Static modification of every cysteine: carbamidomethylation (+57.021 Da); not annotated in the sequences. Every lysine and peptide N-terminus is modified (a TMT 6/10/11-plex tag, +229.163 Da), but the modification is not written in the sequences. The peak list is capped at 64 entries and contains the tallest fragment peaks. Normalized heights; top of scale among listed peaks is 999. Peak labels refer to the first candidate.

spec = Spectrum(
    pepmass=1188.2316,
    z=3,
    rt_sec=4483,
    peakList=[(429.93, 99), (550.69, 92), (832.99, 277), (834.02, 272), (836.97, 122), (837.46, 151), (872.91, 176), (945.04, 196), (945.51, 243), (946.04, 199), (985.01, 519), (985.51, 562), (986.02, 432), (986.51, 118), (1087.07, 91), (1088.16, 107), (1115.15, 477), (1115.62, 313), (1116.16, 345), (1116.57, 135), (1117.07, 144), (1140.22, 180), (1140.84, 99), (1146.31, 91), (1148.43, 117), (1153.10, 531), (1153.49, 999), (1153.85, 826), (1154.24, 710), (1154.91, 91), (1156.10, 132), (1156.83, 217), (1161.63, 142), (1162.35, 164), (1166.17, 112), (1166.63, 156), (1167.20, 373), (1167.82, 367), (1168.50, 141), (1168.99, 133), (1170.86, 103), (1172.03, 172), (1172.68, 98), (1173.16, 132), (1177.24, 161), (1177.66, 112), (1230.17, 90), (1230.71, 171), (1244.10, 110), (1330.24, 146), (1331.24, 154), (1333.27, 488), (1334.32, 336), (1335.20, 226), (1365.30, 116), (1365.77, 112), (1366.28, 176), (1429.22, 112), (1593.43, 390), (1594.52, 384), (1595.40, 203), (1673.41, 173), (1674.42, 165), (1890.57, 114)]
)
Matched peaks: 429.93 -> y4, 1115.15 -> y9, 1330.24 -> y11, 1429.22 -> y12, 1673.41 -> y14, 837.46 -> y14 2+, 872.91 -> y15 2+, 985.51 -> y17 2+, 1115.62 -> y19 2+, 1365.30 -> y23 2+, 832.99 -> b5, 1333.27 -> b9, 1593.43 -> b11, 945.51 -> b14 2+, 1334.32 -> b9 isotope, 1594.52 -> b11 isotope, 1674.42 -> y14 isotope
Sequences that fit:
1. QQPSYPQQFPYPQAPFVSQYEN(deam)YDPASR (55%)
2. QQPSYPQQFPYPQAPFVSQ(deam)YENYDPASR (20%)
Positional isomers that this scan does not fully resolve.
Neutral mass: 3561.673 Da

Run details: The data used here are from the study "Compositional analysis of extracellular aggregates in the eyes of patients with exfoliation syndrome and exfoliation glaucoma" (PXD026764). Sample source (organism): Homo sapiens. Sample conditions: material: lens capsule; fraction: 23% acetonitrile elution step. Digest: trypsin. Measured on Orbitrap Fusion (CID). Fragment masses are of low resolution, good to about 0.5 m/z.